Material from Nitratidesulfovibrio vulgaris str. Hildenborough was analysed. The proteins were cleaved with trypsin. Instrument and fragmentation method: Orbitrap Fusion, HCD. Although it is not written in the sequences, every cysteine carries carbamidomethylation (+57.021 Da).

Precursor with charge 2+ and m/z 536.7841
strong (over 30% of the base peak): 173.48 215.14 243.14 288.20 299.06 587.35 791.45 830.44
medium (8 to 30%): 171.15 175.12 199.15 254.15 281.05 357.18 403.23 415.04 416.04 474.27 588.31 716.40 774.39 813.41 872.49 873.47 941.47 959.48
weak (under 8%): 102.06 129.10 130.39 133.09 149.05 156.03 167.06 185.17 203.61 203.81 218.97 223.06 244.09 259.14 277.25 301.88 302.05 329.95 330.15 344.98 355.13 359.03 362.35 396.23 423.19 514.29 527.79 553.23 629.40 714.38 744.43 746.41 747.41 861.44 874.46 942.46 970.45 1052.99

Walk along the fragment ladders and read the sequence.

The uncharged mass of the precursor at m/z 536.7841 (2+) is 1071.554 Da.

From the C-terminus, the y series, with water plus one proton (19.018) as its origin:
y1 175.12: +156.10 = R
y2 288.20: +113.08 = L/I
y3 403.23: +115.03 = D
y4 474.27: +71.04 = A
y5 587.35: +113.08 = L/I
y6 716.40: +129.05 = E
y7 830.44: +114.04 = N
y8 959.48: +129.04 = E
Step from the final y ion to the whole peptide (MH+): 113.08 = L/I

b ladder from the N-terminus, baseline proton = 1.007:
b2 243.14: +242.13 = possibly E + L/I, or K + N (order not shown)
b3 357.18: +114.04 = N

Spectrum assigned to LENELADLR (calc. 1071.556 Da). The masses do not tell L from I, so that choice is not read from the ladders.

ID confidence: secure, 99%
Peak identities: 102.06 imm(E) | 175.12 y(1) | 215.14 a(2) | 243.14 b(2) | 244.09 EN internal | 288.20 y(2) | 357.18 b(3) | 403.23 y(3) | 474.27 y(4) | 587.35 y(5) | 716.40 y(6) | 813.41 y(7)-NH3 | 830.44 y(7) | 941.47 y(8)-H2O | 942.46 y(8)-NH3 | 959.48 y(8)